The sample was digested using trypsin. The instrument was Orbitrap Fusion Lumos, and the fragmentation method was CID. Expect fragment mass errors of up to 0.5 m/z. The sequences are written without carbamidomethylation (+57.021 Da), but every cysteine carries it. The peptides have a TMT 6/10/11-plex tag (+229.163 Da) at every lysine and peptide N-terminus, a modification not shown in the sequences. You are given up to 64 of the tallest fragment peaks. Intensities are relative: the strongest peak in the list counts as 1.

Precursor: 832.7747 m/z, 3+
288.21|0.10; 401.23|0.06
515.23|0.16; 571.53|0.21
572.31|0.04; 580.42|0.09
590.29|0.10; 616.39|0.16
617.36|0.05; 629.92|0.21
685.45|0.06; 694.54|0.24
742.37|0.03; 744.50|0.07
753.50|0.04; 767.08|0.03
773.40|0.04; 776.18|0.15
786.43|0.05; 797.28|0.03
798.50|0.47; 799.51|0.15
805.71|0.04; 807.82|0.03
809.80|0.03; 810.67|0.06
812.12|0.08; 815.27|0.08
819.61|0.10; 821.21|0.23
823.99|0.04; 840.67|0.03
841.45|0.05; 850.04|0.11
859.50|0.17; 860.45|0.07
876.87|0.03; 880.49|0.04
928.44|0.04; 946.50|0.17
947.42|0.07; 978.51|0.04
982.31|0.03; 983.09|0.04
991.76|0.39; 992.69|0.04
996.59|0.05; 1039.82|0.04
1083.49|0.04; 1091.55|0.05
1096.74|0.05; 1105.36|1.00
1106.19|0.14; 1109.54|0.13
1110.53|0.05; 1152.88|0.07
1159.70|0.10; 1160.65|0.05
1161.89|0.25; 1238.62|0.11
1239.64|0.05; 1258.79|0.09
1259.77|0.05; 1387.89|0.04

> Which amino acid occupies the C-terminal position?
R (arginine).

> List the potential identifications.
VVEQIPTYVEYSDQTNILR [99%]

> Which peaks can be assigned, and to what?
288.21 is y2+, 401.23 is y3+, 515.23 is y4+, 580.42 is b8++, 616.39 is y5+, 617.36 is y5+ isotope, 629.92 is b9++, 685.45 is b4+, 694.54 is b10++, 744.50 is y6+, 767.08 is b11-H2O++, 776.18 is b11++, 798.50 is b5+, 799.51 is b5+ isotope, 819.61 is b12++, 850.04 is y14++, 859.50 is y7+, 860.45 is y7+ isotope, 876.87 is b13++, 928.44 is y8-H2O+, 946.50 is y8+, 947.42 is y8+ isotope, 978.51 is b7-H2O+, 991.76 is b15++, 996.59 is b7+, 1091.55 is y9-H2O+, 1105.36 is b17++, 1109.54 is y9+, 1110.53 is y9+ isotope, 1159.70 is b8+, 1160.65 is b8+ isotope, 1161.89 is b18++, 1238.62 is y10+, 1239.64 is y10+ isotope, 1258.79 is b9+, 1259.77 is b9+ isotope, 1387.89 is b10+